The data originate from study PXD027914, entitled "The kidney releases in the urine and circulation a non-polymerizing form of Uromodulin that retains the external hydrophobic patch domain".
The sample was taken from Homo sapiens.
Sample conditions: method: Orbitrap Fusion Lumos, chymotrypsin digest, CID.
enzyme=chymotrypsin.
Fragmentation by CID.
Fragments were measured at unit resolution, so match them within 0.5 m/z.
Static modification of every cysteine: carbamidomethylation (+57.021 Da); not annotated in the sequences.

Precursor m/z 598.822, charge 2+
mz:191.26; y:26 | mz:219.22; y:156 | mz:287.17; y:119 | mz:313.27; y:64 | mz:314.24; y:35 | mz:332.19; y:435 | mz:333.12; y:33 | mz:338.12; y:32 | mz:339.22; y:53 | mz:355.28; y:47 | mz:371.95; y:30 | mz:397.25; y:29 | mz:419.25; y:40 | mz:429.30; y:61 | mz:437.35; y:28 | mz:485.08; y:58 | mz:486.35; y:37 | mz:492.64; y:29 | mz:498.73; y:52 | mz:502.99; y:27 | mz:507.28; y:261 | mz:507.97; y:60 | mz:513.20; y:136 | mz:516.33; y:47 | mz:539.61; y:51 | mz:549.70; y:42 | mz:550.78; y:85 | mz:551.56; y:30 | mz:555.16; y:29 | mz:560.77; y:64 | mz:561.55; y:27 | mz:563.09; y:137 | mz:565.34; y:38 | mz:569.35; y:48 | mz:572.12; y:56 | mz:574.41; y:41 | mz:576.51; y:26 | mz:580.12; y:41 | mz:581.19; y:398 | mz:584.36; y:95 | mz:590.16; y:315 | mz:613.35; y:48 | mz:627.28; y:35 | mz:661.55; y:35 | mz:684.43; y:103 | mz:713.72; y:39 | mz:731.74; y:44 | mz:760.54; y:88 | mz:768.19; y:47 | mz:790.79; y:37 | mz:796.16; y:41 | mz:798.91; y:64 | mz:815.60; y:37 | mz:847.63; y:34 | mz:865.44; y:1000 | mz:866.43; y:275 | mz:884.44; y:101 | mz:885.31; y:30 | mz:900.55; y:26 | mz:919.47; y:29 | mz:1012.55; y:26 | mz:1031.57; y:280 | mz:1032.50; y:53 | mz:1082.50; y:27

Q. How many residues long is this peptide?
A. It contains 11 residues.

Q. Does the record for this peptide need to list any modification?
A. Modifications to report: none.

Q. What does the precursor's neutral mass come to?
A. (m/z − 1.00728) × 2 = 1195.629 Da.

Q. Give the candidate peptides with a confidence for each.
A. FAIPPSFASIF - 99%

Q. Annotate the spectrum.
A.
m/z 191.26: a2
m/z 219.22: b2
m/z 332.19: b3
m/z 419.25: y4-18
m/z 429.30: b4
m/z 437.35: y4
m/z 584.36: y5
m/z 590.16: precursor-18^2+
m/z 613.35: b6
m/z 760.54: b7
m/z 847.63: y8-18
m/z 865.44: y8
m/z 866.43: y8 M+1
m/z 900.55: b9-18
m/z 1031.57: b10
m/z 1032.50: b10 M+1

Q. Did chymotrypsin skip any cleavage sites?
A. n = 2; after F1 and F7.